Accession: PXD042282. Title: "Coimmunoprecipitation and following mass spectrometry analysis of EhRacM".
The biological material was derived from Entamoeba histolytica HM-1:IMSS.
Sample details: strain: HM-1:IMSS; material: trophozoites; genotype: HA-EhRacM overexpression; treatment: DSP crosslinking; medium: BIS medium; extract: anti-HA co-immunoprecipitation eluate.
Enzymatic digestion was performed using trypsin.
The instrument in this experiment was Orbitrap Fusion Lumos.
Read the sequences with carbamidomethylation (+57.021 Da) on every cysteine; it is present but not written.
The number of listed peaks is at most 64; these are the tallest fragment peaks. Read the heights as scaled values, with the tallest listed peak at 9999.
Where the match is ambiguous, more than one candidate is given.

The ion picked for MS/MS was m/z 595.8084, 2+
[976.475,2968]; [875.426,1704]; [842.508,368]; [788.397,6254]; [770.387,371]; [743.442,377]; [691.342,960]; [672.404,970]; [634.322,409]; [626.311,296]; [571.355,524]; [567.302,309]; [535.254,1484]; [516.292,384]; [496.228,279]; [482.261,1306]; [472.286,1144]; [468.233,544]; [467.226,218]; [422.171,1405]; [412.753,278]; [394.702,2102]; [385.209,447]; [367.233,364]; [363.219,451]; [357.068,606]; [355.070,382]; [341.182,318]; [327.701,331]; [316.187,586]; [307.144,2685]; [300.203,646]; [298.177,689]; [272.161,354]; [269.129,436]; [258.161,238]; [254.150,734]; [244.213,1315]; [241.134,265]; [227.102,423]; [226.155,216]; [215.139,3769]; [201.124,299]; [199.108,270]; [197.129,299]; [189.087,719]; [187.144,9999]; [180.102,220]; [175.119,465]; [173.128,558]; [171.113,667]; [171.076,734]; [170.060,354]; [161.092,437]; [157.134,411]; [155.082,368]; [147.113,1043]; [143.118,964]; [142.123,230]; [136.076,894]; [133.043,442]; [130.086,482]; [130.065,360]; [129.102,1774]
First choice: TLTSPGVIDCK
Match probability: 0.99
Mods: only the fixed ones; Chemical formula: C50H87N13O18S; Calculated mass: 1189.6013 Da; Share of listed intensity explained: 72%; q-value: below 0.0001; Source protein: Long-chain-fatty-acid--CoA ligase, putative (EHI_127830, C4M520); Residues: 328-338; Organism: Entamoeba histolytica; Measured neutral mass: 1189.602 Da
Fragment ions: 129.102: y1-18 | 130.086: y1-17 | 133.043: C(cam) immonium | 147.113: y1 | 155.082: internal PG | 161.092: internal TS-28 | 171.076: internal TS-18 | 187.144: a2 | 189.087: internal TS | 197.129: b2-18 | 215.139: b2 | 254.150: internal PGV | 298.177: b3-18 | 307.144: y2 | 316.187: b3 | 341.182: internal SPGV | 367.233: internal PGVI | 385.209: b4-18 | 394.702: y7^2 | 422.171: y3 | 482.261: b5-18 | 535.254: y4 | 634.322: y5 | 691.342: y6 | 770.387: y7-18 | 788.397: y7 | 875.426: y8 | 976.475: y9